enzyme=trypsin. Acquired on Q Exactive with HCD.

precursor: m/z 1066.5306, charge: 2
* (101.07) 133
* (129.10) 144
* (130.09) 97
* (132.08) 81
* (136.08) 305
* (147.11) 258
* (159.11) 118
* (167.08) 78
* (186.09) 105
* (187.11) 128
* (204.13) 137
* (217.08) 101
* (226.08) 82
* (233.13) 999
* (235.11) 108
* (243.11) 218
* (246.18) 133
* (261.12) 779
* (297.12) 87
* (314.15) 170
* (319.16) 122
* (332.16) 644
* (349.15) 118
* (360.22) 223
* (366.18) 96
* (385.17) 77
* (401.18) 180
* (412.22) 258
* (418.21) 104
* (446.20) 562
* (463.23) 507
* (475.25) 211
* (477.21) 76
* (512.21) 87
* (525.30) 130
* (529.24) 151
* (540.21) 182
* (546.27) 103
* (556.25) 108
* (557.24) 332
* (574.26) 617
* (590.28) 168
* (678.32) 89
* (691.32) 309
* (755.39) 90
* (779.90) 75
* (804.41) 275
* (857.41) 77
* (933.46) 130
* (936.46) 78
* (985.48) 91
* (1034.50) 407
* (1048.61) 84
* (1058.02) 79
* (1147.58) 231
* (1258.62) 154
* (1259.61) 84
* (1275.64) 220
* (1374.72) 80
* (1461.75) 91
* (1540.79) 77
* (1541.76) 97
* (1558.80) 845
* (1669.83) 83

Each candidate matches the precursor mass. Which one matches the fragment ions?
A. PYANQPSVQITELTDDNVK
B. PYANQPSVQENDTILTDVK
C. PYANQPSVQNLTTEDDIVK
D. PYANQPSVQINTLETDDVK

A - PYANQPSVQITELTDDNVK. Matches (b and y ions) = 20 for A, 15 for B, 15 for C and 16 for D.

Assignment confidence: 99%
Annotation:
- 147.11: y1
- 246.18: y2
- 360.22: y3
- 475.25: y4
- 590.28: y5
- 691.32: y6
- 804.41: y7
- 933.46: y8
- 1034.50: y9
- 1147.58: y10
- 1275.64: y11
- 1461.75: y13
- 1558.80: y14
- 779.90: y14^2+
- 261.12: b2
- 332.16: b3
- 446.20: b4
- 574.26: b5
- 857.41: b8
- 985.48: b9
- 129.10: y1-18
- 130.09: y1-17
- 1258.62: y11-17
- 1540.79: y14-18
- 1541.76: y14-17
- 1669.83: y15-17
- 314.15: b3-18
- 556.25: b5-18
- 557.24: b5-17
- 233.13: a2
- 418.21: a4
- 546.27: a5
- 1058.02: precursor-17^2+
- 159.11: int(SV-28)
- 186.09: int(AN)
- 187.11: int(SV)
- 217.08: int(TD)
- 235.11: int(YA)
- 243.11: int(NQ)
- 349.15: int(YAN)
- 412.22: int(QPSV)
- 477.21: int(YANQ)
- 525.30: int(PSVQI)
- 101.07: imm(Q)
- 136.08: imm(Y)